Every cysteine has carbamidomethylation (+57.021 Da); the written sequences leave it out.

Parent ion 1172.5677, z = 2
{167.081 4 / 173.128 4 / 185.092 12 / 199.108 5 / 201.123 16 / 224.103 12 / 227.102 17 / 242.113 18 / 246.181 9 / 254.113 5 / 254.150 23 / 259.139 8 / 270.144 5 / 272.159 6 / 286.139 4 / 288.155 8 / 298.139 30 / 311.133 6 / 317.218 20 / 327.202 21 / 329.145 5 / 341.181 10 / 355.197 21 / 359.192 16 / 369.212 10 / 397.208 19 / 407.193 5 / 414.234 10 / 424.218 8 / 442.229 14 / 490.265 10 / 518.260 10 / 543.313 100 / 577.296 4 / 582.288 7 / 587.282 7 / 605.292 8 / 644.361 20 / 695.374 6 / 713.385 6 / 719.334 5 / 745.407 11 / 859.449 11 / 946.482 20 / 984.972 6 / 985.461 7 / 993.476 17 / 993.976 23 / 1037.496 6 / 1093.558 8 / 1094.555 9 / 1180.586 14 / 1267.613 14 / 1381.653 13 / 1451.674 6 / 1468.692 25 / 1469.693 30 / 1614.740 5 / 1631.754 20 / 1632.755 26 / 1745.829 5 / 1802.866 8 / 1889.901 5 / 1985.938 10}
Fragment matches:
246.18: y2
317.22: y3
543.31: y5
644.36: y6
745.41: y7
859.45: y8
946.48: y9
1093.56: y10
1180.59: y11
1267.61: y12
1381.65: y13
1468.69: y14
1631.75: y15
1985.94: y19
993.48: y19 2+
272.16: b3
359.19: b4
713.39: b8
1451.67: y14-NH3
1614.74: y15-NH3
254.15: b3-H2O
341.18: b4-H2O
582.29: b7-H2O
695.37: b8-H2O
167.08: internal SP-H2O
173.13: internal SI-CO
185.09: internal SP
199.11: internal TP
201.12: internal SI
224.10: internal PSG-H2O
227.10: internal PE
242.11: internal PSG
270.14: internal SIS-H2O
288.16: internal SIS
298.14: internal PEA
329.15: internal SPSG
355.20: internal PSGL
397.21: internal PEAV
518.26: internal PSGLY
605.29: internal PSGLYS
993.98: y19 2+ 13C
1094.56: y10 13C
1469.69: y14 13C
1632.76: y15 13C
First choice: ASISPSGLYSNSSFSNTTPEAVK
Reliability: 0.99
Elemental formula: C101H158N26O38 | Precursor error: -0.9 ppm | Matched intensity: 82% | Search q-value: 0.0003 | Measured neutral mass: 2343.121 Da | Order taken from the database: A1-I3, P5-L8, P19-E20, V22-K23

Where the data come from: The proteins had been digested by trypsin. Measured on Q Exactive (HCD).